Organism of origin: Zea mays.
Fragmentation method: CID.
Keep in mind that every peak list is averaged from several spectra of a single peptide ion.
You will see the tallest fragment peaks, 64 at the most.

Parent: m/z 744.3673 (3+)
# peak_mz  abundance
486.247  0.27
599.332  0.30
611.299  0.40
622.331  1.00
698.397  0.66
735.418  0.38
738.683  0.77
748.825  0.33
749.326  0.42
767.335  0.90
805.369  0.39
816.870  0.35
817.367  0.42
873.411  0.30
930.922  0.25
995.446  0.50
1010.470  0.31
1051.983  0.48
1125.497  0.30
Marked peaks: 622.331 (y5), 735.418 (y6), 1010.470 (y8), 1125.497 (y9), 767.335 (y13++), 816.870 (y14++), 873.411 (y15++), 930.922 (y16++), 995.446 (y17++), 1051.983 (y18++), 486.247 (b4), 599.332 (b5), 698.397 (b6), 611.299 (b11++), 748.825 (b13++), 805.369 (b14++), 738.683 (parent-NH3+++), 749.326 (b13++ M+1), 817.367 (y14++ M+1)
Proposed sequence: KLEDIVPSSHN[+0.9840]C[+57.0215]DIPHVNR
Probability correct: 99%
Chemical formula: C94H151N29O32S; Intensity explained: 100%; Residues the ladder does not order: P7-H10, C12-D13, P15-R19